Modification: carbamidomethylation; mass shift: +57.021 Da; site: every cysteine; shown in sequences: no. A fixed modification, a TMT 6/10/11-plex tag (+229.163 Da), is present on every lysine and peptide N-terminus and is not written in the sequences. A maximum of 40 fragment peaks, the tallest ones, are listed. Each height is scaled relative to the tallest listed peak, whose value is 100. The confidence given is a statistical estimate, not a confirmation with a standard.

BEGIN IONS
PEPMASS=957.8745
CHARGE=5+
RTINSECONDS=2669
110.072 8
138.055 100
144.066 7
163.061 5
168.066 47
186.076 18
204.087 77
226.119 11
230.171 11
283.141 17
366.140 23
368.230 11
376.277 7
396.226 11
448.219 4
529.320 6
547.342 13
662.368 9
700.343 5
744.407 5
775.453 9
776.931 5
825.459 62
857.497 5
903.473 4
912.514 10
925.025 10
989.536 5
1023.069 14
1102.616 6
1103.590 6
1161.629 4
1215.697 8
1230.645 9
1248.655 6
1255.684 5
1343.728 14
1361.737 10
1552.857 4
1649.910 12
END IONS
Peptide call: no confident match
Observed mass: 4784.336 Da

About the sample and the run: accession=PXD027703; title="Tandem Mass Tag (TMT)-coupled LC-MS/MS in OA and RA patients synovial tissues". Source organism: Homo sapiens. Sample conditions: run type: fraction series; material: synovial tissue; mixed groups: rheumatoid arthritis pools and osteoarthritis pools; extract: high pH reversed-phase peptide fraction. Proteins were proteolysed with trypsin. These are HCD spectra acquired on Q Exactive.